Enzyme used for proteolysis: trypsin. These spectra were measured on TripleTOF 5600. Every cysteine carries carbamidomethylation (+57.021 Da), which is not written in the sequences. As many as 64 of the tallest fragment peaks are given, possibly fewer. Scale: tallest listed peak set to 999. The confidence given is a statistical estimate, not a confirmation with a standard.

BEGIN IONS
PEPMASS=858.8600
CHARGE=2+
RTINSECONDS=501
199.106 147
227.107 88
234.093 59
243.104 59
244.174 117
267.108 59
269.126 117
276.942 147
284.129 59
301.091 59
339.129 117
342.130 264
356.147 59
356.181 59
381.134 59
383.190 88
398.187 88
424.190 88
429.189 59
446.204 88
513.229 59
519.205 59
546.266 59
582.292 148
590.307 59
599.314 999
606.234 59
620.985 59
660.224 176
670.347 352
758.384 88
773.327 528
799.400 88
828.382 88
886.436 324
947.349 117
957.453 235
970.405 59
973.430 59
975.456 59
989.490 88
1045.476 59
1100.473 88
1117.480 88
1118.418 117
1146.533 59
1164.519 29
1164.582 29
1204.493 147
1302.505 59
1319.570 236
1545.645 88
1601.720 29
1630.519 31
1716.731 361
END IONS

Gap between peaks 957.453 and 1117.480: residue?
The gap equals 160.027 and corresponds to cysteine (C) with carbamidomethylation, which has a residue mass of 160.031.

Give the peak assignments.
* 599.314 = y6
* 670.347 = y7
* 799.400 = y8
* 886.436 = y9
* 957.453 = y10
* 1117.480 = y11
* 1319.570 = y13
* 1545.645 = y15
* 773.327 = y15 2+
* 269.126 = b3
* 1118.418 = b11
* 582.292 = y6-NH3
* 1100.473 = y11-NH3
* 1302.505 = y13-NH3
* 381.134 = b4-NH3
* 342.130 = int PED
* 660.224 = int PEDSCA

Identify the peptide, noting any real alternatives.
GNPEDSCASEAPGNSPK
Confidence in the match: confident
Also possible: nothing close

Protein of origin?
Cystin-1 (Cys1, Q8R4T1), residues 102 to 118.

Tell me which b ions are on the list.
b3 and b11.